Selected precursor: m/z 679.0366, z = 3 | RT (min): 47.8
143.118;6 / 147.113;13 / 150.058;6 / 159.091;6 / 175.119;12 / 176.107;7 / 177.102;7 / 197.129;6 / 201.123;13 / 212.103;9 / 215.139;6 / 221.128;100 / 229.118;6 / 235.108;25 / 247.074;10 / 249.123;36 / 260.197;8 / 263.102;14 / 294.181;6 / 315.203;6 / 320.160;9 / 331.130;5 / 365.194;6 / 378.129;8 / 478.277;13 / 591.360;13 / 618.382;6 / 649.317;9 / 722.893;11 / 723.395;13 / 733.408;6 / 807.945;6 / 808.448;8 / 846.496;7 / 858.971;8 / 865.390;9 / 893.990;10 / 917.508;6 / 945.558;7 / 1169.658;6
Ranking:
#1 TFATGIAGFSHVIDSLSAIK [very high, 99%]
Mods: none
Theoretical neutral mass: 2034.0786 Da
Error: +4.6 ppm
Intensity explained: 62%
Cleavages seen: 11 of 19
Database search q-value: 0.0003
Measured neutral mass: 2034.088 Da
Fragment matches:
147.113	y1
201.123	y4-17^2
221.128	a2
229.118	internal-ID
235.108	internal-FS
249.123	b2
260.197	y2
320.160	b3
618.382	y6
722.893	y14^2
723.395	y14^2 isotope
733.408	y7
807.945	y16^2
808.448	y16^2 isotope
846.496	y8
893.990	y18^2
945.558	y9
1169.658	y11

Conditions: Protein digestion was performed with trypsin. The fragmentation method was HCD, and the measurements were made on Q Exactive.